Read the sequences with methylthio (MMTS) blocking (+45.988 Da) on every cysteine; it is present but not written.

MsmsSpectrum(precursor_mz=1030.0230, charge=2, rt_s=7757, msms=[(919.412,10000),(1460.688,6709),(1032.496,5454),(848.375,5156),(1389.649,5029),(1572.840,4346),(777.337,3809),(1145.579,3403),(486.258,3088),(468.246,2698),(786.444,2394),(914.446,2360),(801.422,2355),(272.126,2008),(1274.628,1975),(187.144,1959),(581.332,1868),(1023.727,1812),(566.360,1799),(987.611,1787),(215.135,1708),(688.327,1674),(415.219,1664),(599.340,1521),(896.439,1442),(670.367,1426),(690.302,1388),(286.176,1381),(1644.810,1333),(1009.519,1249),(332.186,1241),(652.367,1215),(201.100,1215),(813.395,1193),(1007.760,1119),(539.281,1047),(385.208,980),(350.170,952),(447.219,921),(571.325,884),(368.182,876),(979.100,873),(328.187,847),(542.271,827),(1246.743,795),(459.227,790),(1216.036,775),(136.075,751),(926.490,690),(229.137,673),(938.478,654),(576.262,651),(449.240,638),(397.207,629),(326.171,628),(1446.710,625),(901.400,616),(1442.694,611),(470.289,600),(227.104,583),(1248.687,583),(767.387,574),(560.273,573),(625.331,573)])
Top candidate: TIAEALADELIAASNEDGQK
Assignment confidence: 90%
Modifications: none
Theoretical neutral mass: 2058.0117 Da
Intensity explained: 63%
Backbone bonds with an ion: 14 of 19
From protein: Small ribosomal subunit protein uS7 domain-containing protein (POCTA_138.1.T0570083, A0A8S1V2R8)
Order taken from the database: T1-A3, D17-K20
Peak assignments: a2 = 187.144, int AEA = 272.126, b3 = 286.176, int IAEA = 385.208, b4-H2O = 397.207, b4 = 415.219, y4 = 447.219, b5-H2O = 468.246, b5 = 486.258, y5 = 576.262, b6-H2O = 581.332, b6 = 599.340, b7-H2O = 652.367, y6 = 690.302, b8-H2O = 767.387, y7 = 777.337, y8 = 848.375, b9-H2O = 896.439, y9-H2O = 901.400, b9 = 914.446, y9 = 919.412, b10-H2O = 1009.519, y10 = 1032.496, y11 = 1145.579, y12 = 1274.628, y13 = 1389.649, y14 = 1460.688, y16 = 1644.810

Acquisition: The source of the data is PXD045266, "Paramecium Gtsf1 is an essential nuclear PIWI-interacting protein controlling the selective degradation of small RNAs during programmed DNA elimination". The sample was obtained from Paramecium triaurelia. The sample: strain: 51; material: whole cells; time: about 1.5 h before onset of autogamy; extract: anti-FLAG immunoprecipitation. The protease used was trypsin. The instrument in this experiment was LTQ Orbitrap Elite.